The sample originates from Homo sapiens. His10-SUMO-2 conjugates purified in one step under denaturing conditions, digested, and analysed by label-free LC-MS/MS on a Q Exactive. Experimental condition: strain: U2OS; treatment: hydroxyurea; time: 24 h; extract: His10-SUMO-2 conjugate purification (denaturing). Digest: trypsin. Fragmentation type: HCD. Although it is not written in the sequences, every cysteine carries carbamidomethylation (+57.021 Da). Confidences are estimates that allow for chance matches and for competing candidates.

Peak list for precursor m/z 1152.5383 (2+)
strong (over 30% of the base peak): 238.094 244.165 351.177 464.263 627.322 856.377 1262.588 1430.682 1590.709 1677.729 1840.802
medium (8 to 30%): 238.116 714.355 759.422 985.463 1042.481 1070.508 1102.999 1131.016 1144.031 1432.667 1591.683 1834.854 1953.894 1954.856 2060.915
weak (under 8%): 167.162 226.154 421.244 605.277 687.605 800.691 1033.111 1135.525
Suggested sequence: [Carbamyl]-GHLLYSCPAPLCEYCPVPK, probable
Modified residues: carbamylation on the N-terminus; Precursor mass error: +3.6 ppm; Share of listed intensity explained: 80%; Bonds covered: 8 of 18; Protein match: Zinc finger CCHC domain-containing protein 7 (ZCCHC7, Q8N3Z6); Protein positions: 272-290; Species: Homo sapiens; Stretches of unproven order: G1-H2, P8-A9, P10-V17, P18-K19
Peak identities: {"226.154": "y2-H2O", "238.094": "b2", "244.165": "y2", "351.177": "b3", "464.263": "b4", "627.322": "b5", "714.355": "b6", "856.377": "b7-H2O", "1042.481": "b9", "1144.031": "precursor-NH3²⁺", "1262.588": "y10", "1430.682": "y12", "1590.709": "y13", "1677.729": "y14", "1840.802": "y15", "1953.894": "y16", "2060.915": "b17"}